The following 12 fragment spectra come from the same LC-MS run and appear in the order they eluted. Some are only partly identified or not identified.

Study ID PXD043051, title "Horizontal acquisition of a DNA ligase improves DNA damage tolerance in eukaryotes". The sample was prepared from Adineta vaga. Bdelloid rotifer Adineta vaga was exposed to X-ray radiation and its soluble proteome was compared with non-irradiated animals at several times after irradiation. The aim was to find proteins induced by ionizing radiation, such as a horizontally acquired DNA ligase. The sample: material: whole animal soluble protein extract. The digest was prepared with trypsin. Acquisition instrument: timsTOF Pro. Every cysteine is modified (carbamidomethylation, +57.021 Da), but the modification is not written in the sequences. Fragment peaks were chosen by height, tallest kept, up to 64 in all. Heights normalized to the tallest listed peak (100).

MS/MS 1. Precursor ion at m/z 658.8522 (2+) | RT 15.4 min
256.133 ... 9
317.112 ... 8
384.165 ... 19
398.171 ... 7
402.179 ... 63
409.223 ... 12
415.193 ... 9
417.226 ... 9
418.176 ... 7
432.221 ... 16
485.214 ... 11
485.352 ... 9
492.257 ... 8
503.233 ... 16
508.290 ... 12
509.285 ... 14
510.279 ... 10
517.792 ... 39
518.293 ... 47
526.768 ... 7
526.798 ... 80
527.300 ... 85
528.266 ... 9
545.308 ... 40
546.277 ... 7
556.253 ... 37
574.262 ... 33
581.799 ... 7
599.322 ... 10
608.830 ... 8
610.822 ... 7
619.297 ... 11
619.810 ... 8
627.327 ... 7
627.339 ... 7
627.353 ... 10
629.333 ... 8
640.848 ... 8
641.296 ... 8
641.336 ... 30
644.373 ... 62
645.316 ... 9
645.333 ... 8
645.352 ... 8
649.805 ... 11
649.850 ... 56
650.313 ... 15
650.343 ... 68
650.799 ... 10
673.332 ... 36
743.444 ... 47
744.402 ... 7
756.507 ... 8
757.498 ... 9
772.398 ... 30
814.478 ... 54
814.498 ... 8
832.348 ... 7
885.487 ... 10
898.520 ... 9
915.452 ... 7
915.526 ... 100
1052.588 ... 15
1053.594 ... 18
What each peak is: nothing assigned
Match: unknown

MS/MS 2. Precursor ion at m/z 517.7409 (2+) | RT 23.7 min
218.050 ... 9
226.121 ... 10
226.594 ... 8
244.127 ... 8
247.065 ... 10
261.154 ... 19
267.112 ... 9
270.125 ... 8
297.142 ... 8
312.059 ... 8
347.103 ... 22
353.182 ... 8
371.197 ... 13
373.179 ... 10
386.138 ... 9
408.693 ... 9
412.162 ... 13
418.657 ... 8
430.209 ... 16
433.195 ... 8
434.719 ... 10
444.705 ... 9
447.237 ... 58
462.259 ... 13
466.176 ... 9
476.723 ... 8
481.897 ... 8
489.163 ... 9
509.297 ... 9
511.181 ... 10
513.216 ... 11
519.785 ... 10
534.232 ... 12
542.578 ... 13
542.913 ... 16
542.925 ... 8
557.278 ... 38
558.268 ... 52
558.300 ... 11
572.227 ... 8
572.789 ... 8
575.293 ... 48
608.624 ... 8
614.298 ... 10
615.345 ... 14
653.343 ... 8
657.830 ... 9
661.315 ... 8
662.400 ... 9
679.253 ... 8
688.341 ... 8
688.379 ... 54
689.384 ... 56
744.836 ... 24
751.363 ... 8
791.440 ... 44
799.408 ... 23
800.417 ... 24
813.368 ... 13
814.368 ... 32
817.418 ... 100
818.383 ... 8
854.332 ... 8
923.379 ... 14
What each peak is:
261.154 → y2
447.237 → y3
575.293 → y4
688.379 → y5
817.418 → y6
347.103 → b3
244.127 → y2-NH3
430.209 → y3-NH3
558.268 → y4-NH3
799.408 → y6-H2O
Match: GCEIQWNK, fairly high, 95%
Chemical formula: C44H67N13O14S
Calculated mass: 1033.4651 Da

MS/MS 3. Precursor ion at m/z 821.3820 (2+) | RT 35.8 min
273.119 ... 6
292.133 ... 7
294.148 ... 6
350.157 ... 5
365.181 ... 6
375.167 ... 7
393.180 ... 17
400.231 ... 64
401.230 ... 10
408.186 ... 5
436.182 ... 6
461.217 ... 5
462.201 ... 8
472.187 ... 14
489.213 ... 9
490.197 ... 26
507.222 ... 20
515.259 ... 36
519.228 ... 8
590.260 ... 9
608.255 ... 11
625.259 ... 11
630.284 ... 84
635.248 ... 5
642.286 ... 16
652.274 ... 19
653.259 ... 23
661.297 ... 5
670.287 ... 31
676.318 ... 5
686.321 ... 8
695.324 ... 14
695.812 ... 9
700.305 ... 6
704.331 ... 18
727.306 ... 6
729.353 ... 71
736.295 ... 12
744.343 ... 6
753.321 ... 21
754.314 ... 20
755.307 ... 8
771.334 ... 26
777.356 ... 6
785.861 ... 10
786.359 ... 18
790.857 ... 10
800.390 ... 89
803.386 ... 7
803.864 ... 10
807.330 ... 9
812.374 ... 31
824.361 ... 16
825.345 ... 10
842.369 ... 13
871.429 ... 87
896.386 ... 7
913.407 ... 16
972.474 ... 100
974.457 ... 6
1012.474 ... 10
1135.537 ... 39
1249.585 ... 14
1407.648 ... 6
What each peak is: nothing assigned
Match: unidentified

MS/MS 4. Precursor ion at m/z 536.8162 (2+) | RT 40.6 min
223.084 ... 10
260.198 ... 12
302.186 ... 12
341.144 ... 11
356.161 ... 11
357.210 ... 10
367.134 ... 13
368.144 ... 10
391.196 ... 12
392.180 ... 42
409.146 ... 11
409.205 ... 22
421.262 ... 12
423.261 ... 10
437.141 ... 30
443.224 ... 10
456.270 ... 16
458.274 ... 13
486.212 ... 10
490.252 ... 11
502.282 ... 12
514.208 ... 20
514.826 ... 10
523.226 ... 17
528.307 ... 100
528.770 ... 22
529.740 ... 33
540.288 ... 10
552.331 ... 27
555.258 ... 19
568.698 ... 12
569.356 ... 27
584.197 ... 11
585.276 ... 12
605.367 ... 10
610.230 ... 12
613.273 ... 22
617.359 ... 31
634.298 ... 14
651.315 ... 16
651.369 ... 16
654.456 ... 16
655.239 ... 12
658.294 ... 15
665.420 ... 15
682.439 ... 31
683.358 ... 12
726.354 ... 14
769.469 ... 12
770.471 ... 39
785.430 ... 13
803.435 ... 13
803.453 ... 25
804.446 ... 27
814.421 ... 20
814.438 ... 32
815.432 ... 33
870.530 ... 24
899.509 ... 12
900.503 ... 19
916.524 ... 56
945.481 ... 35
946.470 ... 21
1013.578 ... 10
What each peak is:
391.196 → y3
617.359 → y5
803.435 → y6
916.524 → y7
456.270 → b3
569.356 → b4
682.439 → b5
769.469 → b6
785.430 → y6-H2O
552.331 → b4-NH3
528.307 → precursor-NH3²⁺
Match: RLWLISER, fairly high, 90%
Chemical formula: C49H81N15O12
Calculated mass: 1071.6189 Da

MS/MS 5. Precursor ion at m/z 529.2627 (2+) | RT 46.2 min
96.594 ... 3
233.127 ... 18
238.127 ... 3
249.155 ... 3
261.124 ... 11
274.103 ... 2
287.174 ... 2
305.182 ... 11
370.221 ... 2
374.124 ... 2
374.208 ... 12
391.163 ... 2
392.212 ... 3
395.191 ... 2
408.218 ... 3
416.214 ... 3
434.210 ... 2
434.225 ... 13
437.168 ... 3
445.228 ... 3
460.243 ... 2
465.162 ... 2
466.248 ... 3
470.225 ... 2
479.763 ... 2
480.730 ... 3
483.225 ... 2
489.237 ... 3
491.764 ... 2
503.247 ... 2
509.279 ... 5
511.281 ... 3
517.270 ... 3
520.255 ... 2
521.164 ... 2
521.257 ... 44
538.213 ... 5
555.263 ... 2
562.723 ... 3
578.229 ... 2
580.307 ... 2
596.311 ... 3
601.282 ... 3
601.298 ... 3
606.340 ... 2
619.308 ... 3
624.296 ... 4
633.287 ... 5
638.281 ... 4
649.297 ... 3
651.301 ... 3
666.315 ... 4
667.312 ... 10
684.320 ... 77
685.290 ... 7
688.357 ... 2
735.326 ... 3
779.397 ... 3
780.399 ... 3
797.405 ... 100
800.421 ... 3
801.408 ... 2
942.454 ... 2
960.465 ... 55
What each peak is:
434.225 → y3
521.257 → y4
684.320 → y5
797.405 → y6
261.124 → b2
374.208 → b3
624.296 → b5
416.214 → y3-H2O
503.247 → y4-H2O
666.315 → y5-H2O
779.397 → y6-H2O
520.255 → precursor-H2O²⁺
Match: M(+15.99)LLYSVCR, low, 60%

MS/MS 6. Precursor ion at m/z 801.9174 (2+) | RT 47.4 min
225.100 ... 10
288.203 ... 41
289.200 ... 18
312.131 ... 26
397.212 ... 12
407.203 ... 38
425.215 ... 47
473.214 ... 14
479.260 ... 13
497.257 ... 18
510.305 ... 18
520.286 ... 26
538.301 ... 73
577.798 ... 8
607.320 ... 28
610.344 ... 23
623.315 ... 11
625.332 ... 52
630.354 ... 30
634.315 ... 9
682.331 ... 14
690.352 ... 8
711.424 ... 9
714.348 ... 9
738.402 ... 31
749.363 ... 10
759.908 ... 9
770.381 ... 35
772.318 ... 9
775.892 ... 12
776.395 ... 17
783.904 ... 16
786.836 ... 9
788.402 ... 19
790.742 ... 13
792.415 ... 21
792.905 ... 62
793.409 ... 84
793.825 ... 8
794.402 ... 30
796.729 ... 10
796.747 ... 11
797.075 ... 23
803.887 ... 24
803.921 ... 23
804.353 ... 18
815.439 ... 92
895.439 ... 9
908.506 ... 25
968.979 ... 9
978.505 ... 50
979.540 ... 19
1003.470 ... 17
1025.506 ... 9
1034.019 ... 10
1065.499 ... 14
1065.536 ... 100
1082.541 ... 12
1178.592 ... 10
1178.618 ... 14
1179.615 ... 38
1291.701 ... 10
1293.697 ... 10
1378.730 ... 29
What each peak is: nothing assigned
Match: no confident match

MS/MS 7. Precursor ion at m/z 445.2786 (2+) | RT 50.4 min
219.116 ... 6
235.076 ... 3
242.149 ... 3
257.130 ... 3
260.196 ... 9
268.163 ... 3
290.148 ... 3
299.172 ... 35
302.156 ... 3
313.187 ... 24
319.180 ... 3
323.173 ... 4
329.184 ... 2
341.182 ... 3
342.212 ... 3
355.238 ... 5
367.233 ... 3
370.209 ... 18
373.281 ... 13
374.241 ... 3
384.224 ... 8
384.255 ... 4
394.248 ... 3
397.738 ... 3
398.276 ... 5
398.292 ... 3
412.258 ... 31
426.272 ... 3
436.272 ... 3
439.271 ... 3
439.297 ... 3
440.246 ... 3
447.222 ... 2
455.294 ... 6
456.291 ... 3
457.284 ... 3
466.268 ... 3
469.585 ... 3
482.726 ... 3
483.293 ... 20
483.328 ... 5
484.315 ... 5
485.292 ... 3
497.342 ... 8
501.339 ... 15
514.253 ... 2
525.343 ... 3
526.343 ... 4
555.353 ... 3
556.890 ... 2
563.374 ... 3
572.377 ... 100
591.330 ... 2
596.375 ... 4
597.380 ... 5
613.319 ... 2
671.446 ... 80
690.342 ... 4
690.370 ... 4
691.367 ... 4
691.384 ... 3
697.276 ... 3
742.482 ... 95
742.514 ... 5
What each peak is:
260.196 → y2
373.281 → y3
501.339 → y4
572.377 → y5
671.446 → y6
742.482 → y7
219.116 → b2
483.328 → y4-H2O
484.315 → y4-NH3
555.353 → y5-NH3
436.272 → precursor-H2O²⁺
242.149 → int(QL)
299.172 → int(VAQ)
313.187 → int(AQL)
370.209 → int(AVAQ)
412.258 → int(VAQL)
426.272 → int(AQLI)
Match: FAVAQLIK, fairly high, 95%
Chemical formula: C43H72N10O10
Calculated mass: 888.5433 Da

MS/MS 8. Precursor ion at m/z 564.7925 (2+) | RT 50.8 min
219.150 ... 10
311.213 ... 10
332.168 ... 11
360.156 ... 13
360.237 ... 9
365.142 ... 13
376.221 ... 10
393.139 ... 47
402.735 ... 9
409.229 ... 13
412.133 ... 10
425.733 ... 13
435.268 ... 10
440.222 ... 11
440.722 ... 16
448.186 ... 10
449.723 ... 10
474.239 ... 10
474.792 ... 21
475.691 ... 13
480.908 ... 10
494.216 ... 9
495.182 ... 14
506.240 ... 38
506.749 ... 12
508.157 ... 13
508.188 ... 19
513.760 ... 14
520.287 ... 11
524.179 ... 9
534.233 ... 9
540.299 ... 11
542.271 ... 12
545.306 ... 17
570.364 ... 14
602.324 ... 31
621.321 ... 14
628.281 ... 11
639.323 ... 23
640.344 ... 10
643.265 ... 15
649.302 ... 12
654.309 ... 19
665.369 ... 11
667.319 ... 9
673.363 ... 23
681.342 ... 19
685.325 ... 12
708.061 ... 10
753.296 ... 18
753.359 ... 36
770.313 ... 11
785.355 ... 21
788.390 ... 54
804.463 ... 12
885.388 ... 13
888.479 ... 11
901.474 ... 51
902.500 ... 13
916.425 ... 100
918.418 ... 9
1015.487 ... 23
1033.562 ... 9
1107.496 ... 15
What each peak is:
639.323 → y5
753.359 → y6
916.425 → y7
1015.487 → y8
376.221 → b3
Match: LVYNDMFVK, medium, 75%

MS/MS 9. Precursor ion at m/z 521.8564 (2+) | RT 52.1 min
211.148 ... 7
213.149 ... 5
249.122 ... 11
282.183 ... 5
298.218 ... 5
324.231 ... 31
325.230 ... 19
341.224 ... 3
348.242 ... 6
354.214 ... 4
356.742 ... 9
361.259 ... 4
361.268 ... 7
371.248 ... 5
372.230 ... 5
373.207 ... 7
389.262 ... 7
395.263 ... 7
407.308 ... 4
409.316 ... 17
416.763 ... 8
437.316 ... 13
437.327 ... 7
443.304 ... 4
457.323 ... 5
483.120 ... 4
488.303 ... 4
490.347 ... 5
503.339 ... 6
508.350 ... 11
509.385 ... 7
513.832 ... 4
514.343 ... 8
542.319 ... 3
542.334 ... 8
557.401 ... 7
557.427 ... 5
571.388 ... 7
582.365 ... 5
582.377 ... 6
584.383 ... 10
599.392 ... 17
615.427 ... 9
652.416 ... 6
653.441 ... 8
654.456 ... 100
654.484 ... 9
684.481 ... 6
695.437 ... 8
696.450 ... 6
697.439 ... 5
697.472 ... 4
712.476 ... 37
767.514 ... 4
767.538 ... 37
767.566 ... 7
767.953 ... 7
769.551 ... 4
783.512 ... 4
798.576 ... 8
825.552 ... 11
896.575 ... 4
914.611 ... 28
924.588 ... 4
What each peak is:
557.401 → y5
654.456 → y6
767.538 → y7
914.611 → y8
599.392 → b5
712.476 → b6
356.742 → b6²⁺
825.552 → b7
371.248 → b3-H2O
372.230 → b3-NH3
582.365 → b5-NH3
361.259 → a3
684.481 → a6
324.231 → int(IPL)
437.316 → int(IPLL)
508.350 → int(PLLIA)
Match: KFIPLLIAK, low, 50% / KFLPLLIAK, low, 50%
The I/L forms fit the peaks equally well.

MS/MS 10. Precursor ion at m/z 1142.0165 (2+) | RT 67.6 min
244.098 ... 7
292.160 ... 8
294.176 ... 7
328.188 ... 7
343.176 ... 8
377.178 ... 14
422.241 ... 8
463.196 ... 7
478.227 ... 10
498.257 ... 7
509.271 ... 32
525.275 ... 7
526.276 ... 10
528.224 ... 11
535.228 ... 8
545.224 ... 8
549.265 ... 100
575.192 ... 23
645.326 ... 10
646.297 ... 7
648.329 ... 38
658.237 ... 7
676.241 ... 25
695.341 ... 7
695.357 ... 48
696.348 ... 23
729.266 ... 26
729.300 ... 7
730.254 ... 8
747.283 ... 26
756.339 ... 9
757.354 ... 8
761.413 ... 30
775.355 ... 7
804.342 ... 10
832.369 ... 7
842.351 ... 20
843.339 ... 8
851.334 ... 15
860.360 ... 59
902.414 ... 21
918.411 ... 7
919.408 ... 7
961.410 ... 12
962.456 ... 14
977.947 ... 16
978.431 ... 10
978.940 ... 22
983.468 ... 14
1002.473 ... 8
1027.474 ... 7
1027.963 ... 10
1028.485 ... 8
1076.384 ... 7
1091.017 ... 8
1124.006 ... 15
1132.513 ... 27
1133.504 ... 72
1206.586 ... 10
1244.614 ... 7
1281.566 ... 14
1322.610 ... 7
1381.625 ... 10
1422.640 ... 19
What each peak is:
294.176 → y2
422.241 → y3
509.271 → y4
695.357 → y5
1281.566 → y10
1002.473 → b9
983.468 → y16-NH3²⁺
1133.504 → precursor-NH3²⁺
Match: NGETETKEIENDEVWSQFK, very low, 35% / PTETNTDEIENDEVWSQFK as its M+1 isotope, very low, 15%
More than one sequence is compatible with the scan.

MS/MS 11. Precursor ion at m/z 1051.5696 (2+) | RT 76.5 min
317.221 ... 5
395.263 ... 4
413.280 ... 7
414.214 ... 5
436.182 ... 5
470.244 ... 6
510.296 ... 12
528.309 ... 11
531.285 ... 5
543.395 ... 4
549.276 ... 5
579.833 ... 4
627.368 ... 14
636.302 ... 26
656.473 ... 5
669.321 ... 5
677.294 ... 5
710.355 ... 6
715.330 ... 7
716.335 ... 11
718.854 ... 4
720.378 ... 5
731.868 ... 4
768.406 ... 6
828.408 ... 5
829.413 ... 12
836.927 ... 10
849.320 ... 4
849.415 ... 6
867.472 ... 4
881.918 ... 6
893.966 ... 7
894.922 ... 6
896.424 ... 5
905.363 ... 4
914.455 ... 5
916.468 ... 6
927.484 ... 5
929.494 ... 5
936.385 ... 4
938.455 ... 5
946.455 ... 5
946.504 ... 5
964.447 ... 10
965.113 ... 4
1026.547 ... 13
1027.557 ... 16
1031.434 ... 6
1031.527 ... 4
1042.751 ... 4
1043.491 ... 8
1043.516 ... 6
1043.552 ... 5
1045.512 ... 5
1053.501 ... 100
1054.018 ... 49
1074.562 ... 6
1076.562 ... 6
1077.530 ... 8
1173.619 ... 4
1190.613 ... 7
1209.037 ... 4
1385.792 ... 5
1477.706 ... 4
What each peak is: nothing assigned
Match: unidentified

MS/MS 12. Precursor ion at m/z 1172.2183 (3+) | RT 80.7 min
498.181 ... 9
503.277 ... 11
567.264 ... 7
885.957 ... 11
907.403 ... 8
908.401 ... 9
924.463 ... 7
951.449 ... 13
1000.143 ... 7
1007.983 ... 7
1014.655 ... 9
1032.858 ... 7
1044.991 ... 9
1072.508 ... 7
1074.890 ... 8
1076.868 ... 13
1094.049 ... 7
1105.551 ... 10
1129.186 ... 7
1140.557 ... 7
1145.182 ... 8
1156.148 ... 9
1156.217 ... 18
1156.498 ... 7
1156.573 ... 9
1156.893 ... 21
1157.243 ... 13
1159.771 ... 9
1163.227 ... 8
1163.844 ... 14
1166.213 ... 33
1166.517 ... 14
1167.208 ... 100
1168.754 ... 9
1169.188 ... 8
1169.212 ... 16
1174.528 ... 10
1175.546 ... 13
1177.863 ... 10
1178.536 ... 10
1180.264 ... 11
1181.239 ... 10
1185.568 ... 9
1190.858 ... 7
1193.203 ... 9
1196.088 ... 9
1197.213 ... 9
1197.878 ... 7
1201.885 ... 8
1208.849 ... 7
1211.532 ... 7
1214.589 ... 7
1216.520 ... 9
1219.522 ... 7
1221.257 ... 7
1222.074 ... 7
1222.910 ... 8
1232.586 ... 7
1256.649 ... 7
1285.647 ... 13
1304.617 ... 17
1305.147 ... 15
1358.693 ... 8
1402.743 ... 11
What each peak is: nothing assigned
Match: not identified